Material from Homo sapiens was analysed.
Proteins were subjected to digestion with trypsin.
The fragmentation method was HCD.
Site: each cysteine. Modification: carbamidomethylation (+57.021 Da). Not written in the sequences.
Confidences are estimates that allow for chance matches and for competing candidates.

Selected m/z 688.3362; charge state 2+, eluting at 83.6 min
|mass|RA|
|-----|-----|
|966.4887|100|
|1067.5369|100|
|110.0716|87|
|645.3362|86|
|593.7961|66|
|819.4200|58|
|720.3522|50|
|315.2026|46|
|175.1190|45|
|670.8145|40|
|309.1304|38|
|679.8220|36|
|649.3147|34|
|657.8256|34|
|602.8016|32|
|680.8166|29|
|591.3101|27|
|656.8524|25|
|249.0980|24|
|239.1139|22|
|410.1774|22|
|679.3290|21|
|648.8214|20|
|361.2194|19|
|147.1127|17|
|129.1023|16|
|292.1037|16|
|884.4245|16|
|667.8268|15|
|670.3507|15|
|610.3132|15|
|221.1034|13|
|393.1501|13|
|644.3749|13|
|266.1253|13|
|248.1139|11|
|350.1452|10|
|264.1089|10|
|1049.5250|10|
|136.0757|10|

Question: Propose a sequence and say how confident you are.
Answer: (+43.01)-QHTFVETESVR
Probability: 0.99

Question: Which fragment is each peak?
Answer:
  966.4887 y8
  1067.5369 y9
  110.0716 imm(H)
  593.7961 y10-H2O^2
  819.4200 y7
  720.3522 y6
  175.1190 y1
  309.1304 b2
  679.8220 precursor-NH3^2
  602.8016 y10^2
  591.3101 y5
  239.1139 int HT
  410.1774 b3
  679.3290 precursor-H2O^2
  361.2194 y3
  292.1037 b2-NH3
  221.1034 int HT-H2O
  393.1501 b3-NH3
  1049.5250 y9-H2O

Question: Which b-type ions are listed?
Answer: b2 and b3.

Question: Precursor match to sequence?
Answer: +3.7 ppm, based on a calculated m/z of 688.3337.